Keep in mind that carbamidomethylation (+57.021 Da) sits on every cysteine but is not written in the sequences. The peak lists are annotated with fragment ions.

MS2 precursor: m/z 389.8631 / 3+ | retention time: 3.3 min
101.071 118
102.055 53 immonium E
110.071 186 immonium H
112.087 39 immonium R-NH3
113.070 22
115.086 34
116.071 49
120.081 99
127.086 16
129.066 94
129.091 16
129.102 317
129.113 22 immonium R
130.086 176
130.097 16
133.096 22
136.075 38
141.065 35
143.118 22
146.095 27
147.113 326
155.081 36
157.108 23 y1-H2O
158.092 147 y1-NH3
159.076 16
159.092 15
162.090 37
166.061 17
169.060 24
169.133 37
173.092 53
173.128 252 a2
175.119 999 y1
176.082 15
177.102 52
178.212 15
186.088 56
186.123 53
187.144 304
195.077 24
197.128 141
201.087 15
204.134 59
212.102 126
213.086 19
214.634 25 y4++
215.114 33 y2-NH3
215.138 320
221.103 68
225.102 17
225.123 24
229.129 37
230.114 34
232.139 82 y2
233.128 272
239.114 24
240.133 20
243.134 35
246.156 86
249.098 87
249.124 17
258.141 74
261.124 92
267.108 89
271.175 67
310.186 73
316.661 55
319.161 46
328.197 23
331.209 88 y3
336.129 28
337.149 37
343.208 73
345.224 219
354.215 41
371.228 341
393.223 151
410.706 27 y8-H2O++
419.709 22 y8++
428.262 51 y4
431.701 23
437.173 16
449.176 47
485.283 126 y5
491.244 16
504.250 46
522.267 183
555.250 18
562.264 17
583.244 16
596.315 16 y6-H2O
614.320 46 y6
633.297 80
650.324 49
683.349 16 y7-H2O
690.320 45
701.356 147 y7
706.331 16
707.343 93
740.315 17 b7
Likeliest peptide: SLEHSEGPVGR
Confidence in the match: almost certain
PTMs: none
Chemical formula: C48H78N16O18
Calculated mass: 1166.5680 Da
Mass error: -0.5 ppm
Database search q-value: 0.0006
Measured neutral mass: 1166.567 Da

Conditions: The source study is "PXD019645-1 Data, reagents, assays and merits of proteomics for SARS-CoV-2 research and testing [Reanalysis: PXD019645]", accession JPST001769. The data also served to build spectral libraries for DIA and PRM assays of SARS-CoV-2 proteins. The protein sample was treated with trypsin for digestion. The peptides were measured on Orbitrap Fusion Lumos.